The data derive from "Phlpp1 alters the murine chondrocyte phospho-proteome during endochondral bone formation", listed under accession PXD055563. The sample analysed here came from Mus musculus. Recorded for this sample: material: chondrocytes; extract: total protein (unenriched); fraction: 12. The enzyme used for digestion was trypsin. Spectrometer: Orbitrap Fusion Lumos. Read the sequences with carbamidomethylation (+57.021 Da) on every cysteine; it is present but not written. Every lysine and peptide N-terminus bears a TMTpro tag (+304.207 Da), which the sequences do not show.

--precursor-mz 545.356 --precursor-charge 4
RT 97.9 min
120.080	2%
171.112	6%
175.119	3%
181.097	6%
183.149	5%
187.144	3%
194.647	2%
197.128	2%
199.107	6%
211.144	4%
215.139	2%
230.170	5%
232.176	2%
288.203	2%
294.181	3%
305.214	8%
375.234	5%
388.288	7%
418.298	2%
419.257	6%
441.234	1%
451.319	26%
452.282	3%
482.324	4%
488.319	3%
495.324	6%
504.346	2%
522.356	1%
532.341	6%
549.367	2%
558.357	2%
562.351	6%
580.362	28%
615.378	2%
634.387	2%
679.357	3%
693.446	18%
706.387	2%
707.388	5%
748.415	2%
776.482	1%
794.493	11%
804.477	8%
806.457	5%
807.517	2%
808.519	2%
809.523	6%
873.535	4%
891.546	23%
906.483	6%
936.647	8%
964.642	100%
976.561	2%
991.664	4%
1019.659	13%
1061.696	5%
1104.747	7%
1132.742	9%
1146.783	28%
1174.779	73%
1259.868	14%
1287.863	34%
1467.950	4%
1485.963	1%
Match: GGLKPLIPTLEK
Confidence: 0.99
Chemical formula: C83[13C]21H179N17[15N]6O25
Calculated monoisotopic mass: 2177.3969 Da
Cleavages seen: 10 of 11
From protein: Pumilio homolog 3 (Pum3, Q8BKS9)
Protein's organism: Mus musculus
Fragment ions:
- y1, 451.319
- y2, 580.362
- y3, 693.446
- y4, 794.493
- y5, 891.546
- b2, 419.257
- b3, 532.341
- b4, 964.642
- b5, 1061.696
- b6, 1174.779
- b7, 1287.863
- b9, 1485.963
- y2-H2O, 562.351
- y4-H2O, 776.482
- y5-H2O, 873.535
- b9-H2O, 1467.950
- a3, 504.346
- a4, 936.647
- a6, 1146.783
- a7, 1259.868
- internal-GL, 171.112
- internal-PT-H2O, 181.097
- internal-PL-CO, 183.149
- internal-TL-CO, 187.144
- internal-TL-H2O, 197.128
- internal-PT, 199.107
- internal-PL, 211.144
- internal-TL, 215.139
- internal-PTLE, 441.234
- tag ion, 305.214